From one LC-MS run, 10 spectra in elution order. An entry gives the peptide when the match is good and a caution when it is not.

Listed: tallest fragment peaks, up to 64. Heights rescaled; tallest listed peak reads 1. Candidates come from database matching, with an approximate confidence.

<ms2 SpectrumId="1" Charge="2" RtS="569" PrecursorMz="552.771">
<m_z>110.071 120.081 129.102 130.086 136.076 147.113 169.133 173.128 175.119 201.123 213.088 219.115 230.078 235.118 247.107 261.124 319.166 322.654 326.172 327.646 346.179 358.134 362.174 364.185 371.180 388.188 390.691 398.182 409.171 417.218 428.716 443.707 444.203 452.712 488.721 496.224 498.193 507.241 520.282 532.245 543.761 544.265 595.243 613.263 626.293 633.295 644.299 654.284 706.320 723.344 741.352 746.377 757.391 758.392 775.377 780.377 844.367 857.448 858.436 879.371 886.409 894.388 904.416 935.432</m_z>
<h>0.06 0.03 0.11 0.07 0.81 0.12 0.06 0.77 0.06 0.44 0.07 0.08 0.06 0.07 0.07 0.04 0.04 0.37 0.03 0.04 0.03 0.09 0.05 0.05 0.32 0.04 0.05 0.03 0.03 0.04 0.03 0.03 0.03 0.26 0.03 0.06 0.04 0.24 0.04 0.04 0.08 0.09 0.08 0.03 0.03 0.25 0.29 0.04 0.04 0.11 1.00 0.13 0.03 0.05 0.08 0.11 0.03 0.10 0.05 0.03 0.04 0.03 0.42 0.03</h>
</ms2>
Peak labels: no assignments
Sequences that fit: unidentified

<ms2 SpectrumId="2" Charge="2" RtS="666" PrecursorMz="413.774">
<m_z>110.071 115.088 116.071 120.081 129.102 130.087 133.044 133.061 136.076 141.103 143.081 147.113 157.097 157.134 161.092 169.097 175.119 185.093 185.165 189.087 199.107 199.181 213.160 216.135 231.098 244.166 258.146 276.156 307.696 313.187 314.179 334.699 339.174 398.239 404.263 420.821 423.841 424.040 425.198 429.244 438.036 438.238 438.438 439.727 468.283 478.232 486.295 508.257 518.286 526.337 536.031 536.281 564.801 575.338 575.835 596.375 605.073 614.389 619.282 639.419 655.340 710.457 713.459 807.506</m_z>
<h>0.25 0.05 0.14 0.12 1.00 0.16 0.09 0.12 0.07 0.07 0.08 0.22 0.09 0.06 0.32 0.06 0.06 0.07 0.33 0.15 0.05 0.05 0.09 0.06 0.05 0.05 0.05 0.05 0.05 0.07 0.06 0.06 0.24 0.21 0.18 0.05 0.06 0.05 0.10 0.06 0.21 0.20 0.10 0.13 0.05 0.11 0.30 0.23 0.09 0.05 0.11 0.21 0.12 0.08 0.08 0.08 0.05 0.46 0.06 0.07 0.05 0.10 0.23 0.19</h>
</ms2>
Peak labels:
147.113 → y(1) +K
276.156 → y(2) +E
486.295 → y(4) +PL
614.389 → y(5) +K
307.696 → y(5) 2+
713.459 → y(6) +V
213.160 → b(2) +IV
129.102 → y(1)-H2O
130.087 → y(1)-NH3
258.146 → y(2)-H2O
468.283 → y(4)-H2O
596.375 → y(5)-H2O
185.165 → a(2)
Sequences that fit: {"IVKPLEK": "strong, 85%"}
Calculated monoisotopic mass: 825.5324 Da
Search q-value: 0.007

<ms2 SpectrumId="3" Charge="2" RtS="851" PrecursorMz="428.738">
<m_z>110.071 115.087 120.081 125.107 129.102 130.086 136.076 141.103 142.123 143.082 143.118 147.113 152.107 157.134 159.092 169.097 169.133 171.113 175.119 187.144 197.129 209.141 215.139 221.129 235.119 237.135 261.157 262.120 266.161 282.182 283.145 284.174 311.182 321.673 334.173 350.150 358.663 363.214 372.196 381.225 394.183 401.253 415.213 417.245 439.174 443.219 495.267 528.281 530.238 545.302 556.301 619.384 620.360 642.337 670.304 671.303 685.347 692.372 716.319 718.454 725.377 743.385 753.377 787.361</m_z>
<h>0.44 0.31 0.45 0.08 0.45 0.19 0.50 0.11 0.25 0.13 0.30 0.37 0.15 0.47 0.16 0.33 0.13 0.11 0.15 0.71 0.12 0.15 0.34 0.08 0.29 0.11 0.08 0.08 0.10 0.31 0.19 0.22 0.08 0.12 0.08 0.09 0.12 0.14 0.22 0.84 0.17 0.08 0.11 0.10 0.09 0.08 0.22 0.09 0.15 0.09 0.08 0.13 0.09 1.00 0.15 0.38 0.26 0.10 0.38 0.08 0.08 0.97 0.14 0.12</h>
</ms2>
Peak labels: no assignments
Sequences that fit: no peptide assigned

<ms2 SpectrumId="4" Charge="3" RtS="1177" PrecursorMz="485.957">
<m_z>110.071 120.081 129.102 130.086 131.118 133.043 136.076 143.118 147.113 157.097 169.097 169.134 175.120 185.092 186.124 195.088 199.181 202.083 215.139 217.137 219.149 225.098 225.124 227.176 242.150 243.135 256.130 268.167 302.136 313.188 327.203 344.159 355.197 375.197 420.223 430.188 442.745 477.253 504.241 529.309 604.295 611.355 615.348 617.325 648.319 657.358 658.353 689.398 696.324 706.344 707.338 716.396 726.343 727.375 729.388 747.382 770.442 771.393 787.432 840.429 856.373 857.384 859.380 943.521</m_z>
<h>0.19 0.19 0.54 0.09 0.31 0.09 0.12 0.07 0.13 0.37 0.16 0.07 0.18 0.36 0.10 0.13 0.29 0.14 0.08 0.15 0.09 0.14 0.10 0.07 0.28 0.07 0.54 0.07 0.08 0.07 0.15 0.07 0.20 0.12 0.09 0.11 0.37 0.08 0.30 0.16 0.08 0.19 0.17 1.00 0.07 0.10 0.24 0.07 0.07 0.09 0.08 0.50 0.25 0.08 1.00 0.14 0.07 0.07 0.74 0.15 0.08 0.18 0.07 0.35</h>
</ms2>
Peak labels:
147.113 → y(1) +K
943.521 → y(10)
615.348 → y(13) 2+ +TGK
227.176 → b(2) +II
129.102 → y(1)-H2O
130.086 → y(1)-NH3
199.181 → a(2)
Sequences that fit: {"IITGKPSGAISGVQK": "very weak, 35%"}
Likely interfering peptide: SPAVLEAER (2+), giving y(1) 175.120, b(2) 185.092, b(3) 256.130, b(4) 355.197, y(3) 375.197, y(4) 504.241, y(5) 617.325, y(6) 716.396, y(7) 787.432

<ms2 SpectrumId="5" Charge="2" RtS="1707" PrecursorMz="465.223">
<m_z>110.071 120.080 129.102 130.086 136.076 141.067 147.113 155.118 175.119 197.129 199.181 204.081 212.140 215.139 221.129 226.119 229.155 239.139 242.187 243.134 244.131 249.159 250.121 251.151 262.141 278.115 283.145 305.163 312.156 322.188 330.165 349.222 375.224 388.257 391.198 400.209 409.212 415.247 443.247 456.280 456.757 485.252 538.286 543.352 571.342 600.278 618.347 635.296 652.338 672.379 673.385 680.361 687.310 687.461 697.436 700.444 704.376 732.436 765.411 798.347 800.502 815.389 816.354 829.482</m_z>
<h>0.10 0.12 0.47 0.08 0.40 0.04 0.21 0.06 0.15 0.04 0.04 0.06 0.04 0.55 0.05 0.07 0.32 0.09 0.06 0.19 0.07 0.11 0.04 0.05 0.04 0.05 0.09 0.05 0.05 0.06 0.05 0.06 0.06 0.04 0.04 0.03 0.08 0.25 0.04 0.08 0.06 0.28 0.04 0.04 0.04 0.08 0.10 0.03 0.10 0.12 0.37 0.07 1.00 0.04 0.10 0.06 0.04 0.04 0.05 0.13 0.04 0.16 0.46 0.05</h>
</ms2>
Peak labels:
175.119 → y(1) +R
687.310 → y(5)
816.354 → y(6) +E
243.134 → b(2) +LE
798.347 → y(6)-H2O
215.139 → a(2)
136.076 → imm(Y)
Sequences that fit: {"LEYDAYR": "weak, 50%"}

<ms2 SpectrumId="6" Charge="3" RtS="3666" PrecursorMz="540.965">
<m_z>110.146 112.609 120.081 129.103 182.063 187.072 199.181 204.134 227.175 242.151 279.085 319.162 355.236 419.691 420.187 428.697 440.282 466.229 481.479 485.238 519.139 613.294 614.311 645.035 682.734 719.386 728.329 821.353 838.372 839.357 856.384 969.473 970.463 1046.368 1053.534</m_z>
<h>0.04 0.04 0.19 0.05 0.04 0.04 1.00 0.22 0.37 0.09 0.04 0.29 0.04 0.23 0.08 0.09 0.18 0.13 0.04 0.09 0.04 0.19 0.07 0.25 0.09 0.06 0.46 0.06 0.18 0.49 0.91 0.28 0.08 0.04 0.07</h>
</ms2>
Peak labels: no assignments
Sequences that fit: no reliable match

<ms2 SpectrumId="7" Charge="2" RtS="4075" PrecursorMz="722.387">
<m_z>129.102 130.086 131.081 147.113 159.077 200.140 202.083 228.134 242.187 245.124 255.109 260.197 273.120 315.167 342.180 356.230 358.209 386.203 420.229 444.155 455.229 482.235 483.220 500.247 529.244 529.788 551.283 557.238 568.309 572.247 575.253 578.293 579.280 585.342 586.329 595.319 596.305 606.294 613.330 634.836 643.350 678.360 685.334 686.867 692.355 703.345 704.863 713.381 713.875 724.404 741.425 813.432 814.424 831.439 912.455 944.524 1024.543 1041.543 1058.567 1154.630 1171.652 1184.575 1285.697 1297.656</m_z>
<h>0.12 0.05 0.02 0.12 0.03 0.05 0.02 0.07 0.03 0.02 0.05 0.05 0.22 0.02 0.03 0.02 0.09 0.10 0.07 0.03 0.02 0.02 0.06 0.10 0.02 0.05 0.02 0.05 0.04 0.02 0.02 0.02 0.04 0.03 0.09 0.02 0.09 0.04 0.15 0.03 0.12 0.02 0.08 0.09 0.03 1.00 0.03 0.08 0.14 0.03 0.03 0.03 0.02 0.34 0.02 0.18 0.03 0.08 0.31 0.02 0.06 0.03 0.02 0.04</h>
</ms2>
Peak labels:
147.113 → y(1) +K
260.197 → y(2) +I
420.229 → y(3) +C(cam)
228.134 → b(2) +NI
1024.543 → b(9)
1184.575 → b(10) +C(cam)
1297.656 → b(11) +I
129.102 → y(1)-H2O
130.086 → y(1)-NH3
242.187 → y(2)-H2O
200.140 → a(2)
713.381 → prec-H2O 2+
713.875 → prec-NH3 2+
Sequences that fit: {"NIAHKKMNSC(cam)IK": "very weak, 35%"}

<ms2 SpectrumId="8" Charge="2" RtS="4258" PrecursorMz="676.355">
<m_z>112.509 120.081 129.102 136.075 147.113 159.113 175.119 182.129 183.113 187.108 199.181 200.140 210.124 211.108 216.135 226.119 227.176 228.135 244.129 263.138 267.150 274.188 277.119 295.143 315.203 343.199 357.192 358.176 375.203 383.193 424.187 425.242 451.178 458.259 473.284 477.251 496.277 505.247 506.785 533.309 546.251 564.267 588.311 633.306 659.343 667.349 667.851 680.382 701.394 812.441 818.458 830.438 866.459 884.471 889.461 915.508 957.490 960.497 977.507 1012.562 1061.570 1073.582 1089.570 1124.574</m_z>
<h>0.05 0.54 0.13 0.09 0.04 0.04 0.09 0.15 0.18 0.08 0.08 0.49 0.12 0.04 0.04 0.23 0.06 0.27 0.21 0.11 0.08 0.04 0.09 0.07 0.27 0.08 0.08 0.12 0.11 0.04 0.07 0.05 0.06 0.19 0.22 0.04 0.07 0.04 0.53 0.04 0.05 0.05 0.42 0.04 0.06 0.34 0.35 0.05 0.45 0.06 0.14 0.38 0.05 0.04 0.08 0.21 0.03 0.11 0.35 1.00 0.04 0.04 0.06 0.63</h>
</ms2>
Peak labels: no assignments
Sequences that fit: none found

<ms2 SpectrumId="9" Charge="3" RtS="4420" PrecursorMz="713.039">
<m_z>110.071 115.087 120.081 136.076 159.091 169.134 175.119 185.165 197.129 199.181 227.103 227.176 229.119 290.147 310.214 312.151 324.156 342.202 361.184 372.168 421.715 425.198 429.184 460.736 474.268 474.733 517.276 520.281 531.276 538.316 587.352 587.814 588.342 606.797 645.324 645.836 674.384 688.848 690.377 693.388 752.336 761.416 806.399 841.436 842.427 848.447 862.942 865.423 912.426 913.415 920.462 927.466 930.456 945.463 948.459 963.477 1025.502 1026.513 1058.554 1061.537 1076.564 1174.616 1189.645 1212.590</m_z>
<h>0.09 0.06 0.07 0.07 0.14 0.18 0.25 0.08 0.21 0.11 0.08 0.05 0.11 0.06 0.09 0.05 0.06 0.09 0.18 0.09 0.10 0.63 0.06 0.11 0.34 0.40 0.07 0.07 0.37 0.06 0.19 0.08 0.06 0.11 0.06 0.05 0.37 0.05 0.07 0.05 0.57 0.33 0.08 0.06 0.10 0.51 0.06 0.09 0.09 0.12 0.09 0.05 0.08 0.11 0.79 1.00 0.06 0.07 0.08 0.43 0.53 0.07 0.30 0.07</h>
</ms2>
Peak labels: no assignments
Sequences that fit: no reliable match

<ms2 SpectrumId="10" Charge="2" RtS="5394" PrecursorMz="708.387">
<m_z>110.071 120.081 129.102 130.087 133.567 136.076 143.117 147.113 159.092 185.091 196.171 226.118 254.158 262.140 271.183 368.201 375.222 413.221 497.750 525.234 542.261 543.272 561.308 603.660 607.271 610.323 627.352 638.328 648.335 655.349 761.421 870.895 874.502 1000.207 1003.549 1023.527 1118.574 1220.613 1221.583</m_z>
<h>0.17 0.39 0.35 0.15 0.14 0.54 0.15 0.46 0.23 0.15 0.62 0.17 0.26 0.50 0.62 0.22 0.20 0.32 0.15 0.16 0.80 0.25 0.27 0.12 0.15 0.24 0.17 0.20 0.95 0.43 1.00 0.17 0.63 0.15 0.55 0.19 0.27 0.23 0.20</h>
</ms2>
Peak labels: no assignments
Sequences that fit: unidentified

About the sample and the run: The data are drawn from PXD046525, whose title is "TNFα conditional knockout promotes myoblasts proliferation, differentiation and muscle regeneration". Sample organism: Mus musculus. Conditions of this sample: material: primary myoblasts; genotype: floxed control (Tnf flox); time: 2 days differentiation; extract: cytoplasmic protein fraction. Proteins were digested with trypsin. MS instrument: Orbitrap Exploris 480 | fragmentation: HCD.